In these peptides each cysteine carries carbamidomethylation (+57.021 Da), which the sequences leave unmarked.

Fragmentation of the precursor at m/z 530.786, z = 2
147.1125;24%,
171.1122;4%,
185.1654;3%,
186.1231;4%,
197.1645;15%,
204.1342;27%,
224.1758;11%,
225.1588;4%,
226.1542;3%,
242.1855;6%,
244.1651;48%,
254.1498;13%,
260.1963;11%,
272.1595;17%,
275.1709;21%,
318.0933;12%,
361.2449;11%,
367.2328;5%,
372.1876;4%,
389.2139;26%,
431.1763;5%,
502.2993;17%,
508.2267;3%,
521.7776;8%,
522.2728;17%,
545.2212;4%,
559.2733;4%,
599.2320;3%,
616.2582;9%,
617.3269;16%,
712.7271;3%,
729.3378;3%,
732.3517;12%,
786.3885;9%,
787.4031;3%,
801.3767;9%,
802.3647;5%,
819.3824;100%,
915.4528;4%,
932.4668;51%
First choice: KLSDDLNAGK
Assignment confidence: confident, 99%
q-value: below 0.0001
Precursor neutral mass: 1059.557 Da
Order not shown by the fragments: none
Peaks accounted for:
- y1, 147.1125
- y2-H2O, 186.1231
- y2, 204.1342
- b2-H2O, 224.1758
- b2-NH3, 225.1588
- b2, 242.1855
- y3, 275.1709
- int(SDD), 318.0933
- y4-NH3, 372.1876
- y4, 389.2139
- int(LSDD), 431.1763
- y5, 502.2993
- p-H2O^2+, 521.7776
- p-NH3^2+, 522.2728
- b5, 559.2733
- y6, 617.3269
- y7, 732.3517
- y8-H2O, 801.3767
- y8, 819.3824
- y9, 932.4668

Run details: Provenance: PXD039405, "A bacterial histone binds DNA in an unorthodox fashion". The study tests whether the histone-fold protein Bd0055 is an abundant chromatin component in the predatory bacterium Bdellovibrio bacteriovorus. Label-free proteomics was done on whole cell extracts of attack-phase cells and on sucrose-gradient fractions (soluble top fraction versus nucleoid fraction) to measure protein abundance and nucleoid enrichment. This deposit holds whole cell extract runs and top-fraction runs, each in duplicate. The sample: organism: Bdellovibrio bacteriovorus; material: cells; extract: whole cell extract; method: Q Exactive, HCD, 120 min gradient. Enzyme: trypsin. Fragmentation | HCD.